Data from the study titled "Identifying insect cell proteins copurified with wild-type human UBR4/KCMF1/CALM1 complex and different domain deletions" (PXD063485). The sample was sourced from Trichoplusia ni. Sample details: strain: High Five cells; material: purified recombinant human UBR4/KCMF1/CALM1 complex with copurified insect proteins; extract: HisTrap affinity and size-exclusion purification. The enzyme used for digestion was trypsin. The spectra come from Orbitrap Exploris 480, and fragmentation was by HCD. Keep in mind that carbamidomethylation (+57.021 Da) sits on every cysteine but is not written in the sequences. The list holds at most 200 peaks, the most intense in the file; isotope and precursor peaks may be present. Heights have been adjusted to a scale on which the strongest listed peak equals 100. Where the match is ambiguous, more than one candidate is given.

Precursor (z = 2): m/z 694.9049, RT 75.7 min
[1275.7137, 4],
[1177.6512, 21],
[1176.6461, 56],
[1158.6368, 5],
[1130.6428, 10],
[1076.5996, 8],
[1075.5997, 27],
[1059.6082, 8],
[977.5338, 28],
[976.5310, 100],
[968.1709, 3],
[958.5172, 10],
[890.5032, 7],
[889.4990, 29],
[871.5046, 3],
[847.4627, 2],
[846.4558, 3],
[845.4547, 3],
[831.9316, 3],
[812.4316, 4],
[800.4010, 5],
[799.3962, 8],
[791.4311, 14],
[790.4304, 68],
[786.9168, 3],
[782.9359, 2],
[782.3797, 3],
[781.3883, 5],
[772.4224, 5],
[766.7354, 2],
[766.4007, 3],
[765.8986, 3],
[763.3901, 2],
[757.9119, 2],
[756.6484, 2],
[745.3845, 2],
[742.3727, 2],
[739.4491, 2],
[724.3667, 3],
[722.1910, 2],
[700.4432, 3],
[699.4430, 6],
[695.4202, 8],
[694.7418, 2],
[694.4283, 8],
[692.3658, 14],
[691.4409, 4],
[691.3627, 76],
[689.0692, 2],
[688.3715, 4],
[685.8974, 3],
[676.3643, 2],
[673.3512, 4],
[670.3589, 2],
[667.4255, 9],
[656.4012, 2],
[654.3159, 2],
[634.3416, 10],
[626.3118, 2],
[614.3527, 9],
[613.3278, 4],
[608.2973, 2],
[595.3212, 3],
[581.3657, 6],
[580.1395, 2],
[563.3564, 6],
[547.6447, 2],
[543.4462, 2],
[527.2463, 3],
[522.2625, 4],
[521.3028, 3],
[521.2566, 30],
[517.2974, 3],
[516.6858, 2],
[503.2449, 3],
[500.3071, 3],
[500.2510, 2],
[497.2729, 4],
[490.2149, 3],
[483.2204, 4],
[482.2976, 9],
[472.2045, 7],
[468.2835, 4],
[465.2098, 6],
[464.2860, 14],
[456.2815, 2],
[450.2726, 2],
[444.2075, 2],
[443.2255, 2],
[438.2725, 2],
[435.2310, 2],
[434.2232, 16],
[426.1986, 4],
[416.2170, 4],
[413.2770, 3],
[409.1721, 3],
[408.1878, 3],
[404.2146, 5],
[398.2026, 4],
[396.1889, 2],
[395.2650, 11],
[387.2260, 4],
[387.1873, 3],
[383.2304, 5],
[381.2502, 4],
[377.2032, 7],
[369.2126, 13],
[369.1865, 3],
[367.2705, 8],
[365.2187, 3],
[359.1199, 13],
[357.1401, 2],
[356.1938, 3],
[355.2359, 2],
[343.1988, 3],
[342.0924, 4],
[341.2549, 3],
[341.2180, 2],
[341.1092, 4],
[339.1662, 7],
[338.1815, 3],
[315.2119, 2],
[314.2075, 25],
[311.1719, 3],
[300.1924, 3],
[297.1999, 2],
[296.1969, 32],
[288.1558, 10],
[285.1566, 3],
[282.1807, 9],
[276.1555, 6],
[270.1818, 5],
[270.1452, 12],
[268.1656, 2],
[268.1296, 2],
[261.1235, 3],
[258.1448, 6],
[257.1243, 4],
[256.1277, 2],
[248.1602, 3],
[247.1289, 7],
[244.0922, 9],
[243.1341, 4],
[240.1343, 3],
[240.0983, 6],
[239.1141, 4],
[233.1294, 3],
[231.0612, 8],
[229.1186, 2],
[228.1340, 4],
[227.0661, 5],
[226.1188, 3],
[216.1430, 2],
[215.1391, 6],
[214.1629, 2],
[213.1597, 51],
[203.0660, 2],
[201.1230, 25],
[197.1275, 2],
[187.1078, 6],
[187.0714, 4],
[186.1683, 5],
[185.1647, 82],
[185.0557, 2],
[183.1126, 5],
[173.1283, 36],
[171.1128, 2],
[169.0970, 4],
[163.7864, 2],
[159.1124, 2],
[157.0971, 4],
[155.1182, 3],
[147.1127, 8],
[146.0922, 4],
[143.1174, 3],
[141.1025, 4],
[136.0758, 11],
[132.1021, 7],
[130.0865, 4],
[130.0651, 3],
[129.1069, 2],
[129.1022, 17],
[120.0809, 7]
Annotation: 147.1127 y1 +K, 276.1555 y2 +E, 377.2032 y3 +T, 434.2232 y4 +G, 521.2566 y5 +S, 634.3416 y6 +L, 691.3627 y7 +G, 790.4304 y8 +V, 889.4990 y9 +V, 976.5310 y10 +S, 1075.5997 y11 +V, 1176.6461 y12 +T, 1275.7137 y13 +V, 213.1597 b2 +LV, 314.2075 b3 +T, 413.2770 b4 +V, 500.3071 b5 +S, 129.1022 y1-18, 130.0865 y1-17, 258.1448 y2-18, 416.2170 y4-18, 503.2449 y5-18, 673.3512 y7-18, 772.4224 y8-18, 958.5172 y10-18, 1158.6368 y12-18, 296.1969 b3-18, 395.2650 b4-18, 482.2976 b5-18, 581.3657 b6-18, 185.1647 a2, 685.8974 prec-18^2, 143.1174 int. GL-28, 157.0971 int. VG, 159.1124 int. VS-28, 169.0970 int. VS-18, 171.1128 int. GL, 173.1283 int. VT-28, 183.1126 int. VT-18, 187.1078 int. VS, 201.1230 int. VT, 270.1452 int. TVS-18, 270.1818 int. VGL, 282.1807 int. VTV-18, 288.1558 int. TVS, 300.1924 int. VTV, 343.1988 int. SVVG, 387.2260 int. VTVS, 186.1683 a2 isotope, 214.1629 b2 isotope, 297.1999 b3-18 isotope, 315.2119 b3 isotope, 435.2310 y4 isotope, 522.2625 y5 isotope, 692.3658 y7 isotope, 791.4311 y8 isotope, 890.5032 y9 isotope, 977.5338 y10 isotope, 1076.5996 y11 isotope, 1177.6512 y12 isotope
Peptide candidates:
1. LVTVSVVGLSGTEK [99%]
Mods: none | Chemical formula: C61H109N15O21 | Monoisotopic mass: 1387.7922 Da | Error: +2.2 ppm | Matched intensity: 66% | Backbone bonds with an ion: 13 of 13 | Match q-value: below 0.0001 | Protein match: Rho GTPase-activating protein 190 isoform X1 (LOC113498072, A0A7E5VZJ4) | Taxon: Trichoplusia ni | Precursor neutral mass: 1387.795 Da | Order taken from the database: none